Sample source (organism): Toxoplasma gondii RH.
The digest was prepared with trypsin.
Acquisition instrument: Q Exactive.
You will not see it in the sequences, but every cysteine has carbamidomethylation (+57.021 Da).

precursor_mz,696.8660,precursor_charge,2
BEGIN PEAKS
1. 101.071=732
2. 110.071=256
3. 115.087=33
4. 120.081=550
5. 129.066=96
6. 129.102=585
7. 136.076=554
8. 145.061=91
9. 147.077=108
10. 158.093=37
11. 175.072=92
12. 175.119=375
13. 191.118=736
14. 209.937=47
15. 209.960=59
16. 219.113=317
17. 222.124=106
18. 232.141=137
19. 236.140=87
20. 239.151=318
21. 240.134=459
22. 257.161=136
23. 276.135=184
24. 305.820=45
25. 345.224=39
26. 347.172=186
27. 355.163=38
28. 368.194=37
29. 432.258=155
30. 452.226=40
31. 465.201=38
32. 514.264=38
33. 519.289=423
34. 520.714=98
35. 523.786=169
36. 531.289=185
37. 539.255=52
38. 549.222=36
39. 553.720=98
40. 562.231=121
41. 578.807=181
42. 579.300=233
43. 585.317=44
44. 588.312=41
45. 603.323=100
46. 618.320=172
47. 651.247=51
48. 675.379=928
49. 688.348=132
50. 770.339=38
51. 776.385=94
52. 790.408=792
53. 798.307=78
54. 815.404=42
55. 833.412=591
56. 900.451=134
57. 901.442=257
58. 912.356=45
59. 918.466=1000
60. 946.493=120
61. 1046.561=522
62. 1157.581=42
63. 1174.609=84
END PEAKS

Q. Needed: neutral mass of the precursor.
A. The neutral mass is 1391.717 Da, from (m/z − 1.00728) × 2.

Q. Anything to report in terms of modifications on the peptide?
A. No, none.

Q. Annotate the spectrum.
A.
* 175.119 = y1 +R
* 232.141 = y2 +G
* 345.224 = y3 +L
* 432.258 = y4 +S
* 519.289 = y5 +S
* 675.379 = y7 +GV
* 790.408 = y8 +D
* 918.466 = y9 +Q
* 1046.561 = y10 +K
* 523.786 = y10²⁺
* 1174.609 = y11 +Q
* 219.113 = b2 +AF
* 347.172 = b3 +Q
* 603.323 = b5 +KQ
* 158.093 = y1-NH3
* 900.451 = y9-H2O
* 901.442 = y9-NH3
* 578.807 = y11-H2O²⁺
* 579.300 = y11-NH3²⁺
* 585.317 = b5-H2O
* 191.118 = a2
* 688.348 = p-NH3²⁺
* 147.077 = int SS-CO
* 175.072 = int SS
* 257.161 = int QK
* 276.135 = int FQ
* 101.071 = immonium Q
* 120.081 = immonium F

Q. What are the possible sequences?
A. AFQKQDGVSSLGR (99%)

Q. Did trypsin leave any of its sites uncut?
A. Count: 1. Location: after K4.

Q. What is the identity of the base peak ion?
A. That peak, m/z 918.466, is y9: the last 9 residues (QDGVSSLGR), charge 1+.

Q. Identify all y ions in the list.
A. y1, y2, y3, y4, y5, y7, y8, y9, y10 and y11.